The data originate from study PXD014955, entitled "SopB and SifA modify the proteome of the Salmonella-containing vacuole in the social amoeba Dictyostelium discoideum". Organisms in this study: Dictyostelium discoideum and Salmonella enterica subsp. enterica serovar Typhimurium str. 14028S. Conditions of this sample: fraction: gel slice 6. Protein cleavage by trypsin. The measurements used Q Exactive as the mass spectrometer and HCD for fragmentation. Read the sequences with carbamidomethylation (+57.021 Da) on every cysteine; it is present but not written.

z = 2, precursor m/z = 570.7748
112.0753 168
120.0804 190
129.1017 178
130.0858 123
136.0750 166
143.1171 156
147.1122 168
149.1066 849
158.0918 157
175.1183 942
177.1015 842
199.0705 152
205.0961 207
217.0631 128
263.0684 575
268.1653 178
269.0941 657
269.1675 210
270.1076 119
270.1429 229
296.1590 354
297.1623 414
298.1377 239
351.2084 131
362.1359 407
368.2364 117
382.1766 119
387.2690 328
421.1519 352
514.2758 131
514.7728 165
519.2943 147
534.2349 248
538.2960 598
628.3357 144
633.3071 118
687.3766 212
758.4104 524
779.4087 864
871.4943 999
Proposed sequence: M(ox)DVPYCIVK
Estimated confidence: almost certain, 99%
Molecular formula: C50H81N11O15S2; Calculated mass: 1139.5355 Da; Precursor mass error: -0.4 ppm; Explained intensity: 23%; Bonds covered: 4 of 8; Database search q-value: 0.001; Protein: Large ribosomal subunit protein eL8 (rpl7a, Q54ZD1); Position in protein: 196-204; Protein's organism: Dictyostelium discoideum; Order taken from the database: M1-D2, P4-Y5, C6-V8
Peak labels:
| m/z | ion |
|---|---|
| 779.4087 | y6+ |
| 263.0684 | b2+ |
| 362.1359 | b3+ |
| 298.1377 | b3-CH4SO+ |
| 129.1017 | y1-H2O+ |
| 147.1122 | y1+ |
| 136.0750 | Imm-Y |
| 199.0705 | b2-CH4SO+ |
| 519.2943 | y4+ |
| 130.0858 | y1-NH3+ |